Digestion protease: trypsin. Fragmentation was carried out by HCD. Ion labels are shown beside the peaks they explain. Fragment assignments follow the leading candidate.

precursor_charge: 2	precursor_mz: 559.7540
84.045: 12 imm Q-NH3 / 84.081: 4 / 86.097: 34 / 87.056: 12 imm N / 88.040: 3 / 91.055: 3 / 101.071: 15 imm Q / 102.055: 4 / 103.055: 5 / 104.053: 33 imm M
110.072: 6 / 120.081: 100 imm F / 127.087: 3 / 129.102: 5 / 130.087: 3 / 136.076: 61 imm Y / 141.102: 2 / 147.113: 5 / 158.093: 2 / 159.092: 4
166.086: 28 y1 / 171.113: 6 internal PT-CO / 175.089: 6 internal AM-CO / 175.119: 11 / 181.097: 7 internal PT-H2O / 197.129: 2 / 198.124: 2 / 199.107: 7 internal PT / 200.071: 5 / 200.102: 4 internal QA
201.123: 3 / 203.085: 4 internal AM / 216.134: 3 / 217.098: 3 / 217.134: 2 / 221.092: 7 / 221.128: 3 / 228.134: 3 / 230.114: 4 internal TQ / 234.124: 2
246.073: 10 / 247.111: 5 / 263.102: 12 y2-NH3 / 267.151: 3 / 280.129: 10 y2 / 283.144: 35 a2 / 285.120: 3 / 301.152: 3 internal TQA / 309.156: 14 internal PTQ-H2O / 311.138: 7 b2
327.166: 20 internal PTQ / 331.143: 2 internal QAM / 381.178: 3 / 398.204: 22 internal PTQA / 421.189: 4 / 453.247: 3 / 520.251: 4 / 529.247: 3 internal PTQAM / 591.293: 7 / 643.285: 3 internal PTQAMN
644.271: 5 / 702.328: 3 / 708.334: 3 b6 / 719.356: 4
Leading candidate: YFPTQAMNF
Match probability: 45%
Not ruled out: something else [55%]
Precursor neutral mass: 1117.493 Da